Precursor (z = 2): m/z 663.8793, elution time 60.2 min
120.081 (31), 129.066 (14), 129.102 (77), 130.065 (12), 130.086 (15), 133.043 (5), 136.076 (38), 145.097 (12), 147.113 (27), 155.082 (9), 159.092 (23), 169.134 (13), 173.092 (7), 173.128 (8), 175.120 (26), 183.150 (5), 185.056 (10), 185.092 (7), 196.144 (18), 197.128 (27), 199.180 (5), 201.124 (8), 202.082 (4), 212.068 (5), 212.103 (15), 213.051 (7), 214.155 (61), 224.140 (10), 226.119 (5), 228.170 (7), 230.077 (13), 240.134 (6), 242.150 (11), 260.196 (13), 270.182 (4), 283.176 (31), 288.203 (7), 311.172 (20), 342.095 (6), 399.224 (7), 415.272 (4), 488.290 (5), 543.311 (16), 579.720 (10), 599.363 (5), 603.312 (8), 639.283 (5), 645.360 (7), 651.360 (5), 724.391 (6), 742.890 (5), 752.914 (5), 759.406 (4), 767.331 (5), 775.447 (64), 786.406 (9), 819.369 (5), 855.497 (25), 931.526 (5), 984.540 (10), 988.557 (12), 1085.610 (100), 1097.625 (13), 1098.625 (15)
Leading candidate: QIPGGVPQYVLR
Match confidence: confident, 99%
Runners-up: none close
Mods: none
Chemical formula: C61H99N17O16
Theoretical neutral mass: 1325.7456 Da
Precursor mass error: -1.1 ppm
Precursor neutral mass: 1325.744 Da
Peak assignments:
- immonium Y, 136.076
- y(1), 175.120
- int. PGG, 212.103
- a(2), 214.155
- b(2)-H2O, 224.140
- b(2), 242.150
- y(2), 288.203
- int. PGGV, 311.172
- y(10)²⁺, 543.311
- y(6), 775.447
- y(9), 988.557
- y(10), 1085.610

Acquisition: Biological source: Dicentrarchus labrax. Experimental condition: material: blood serum. Proteins were cut into peptides with trypsin. The mass spectrometer was Orbitrap Exploris 480.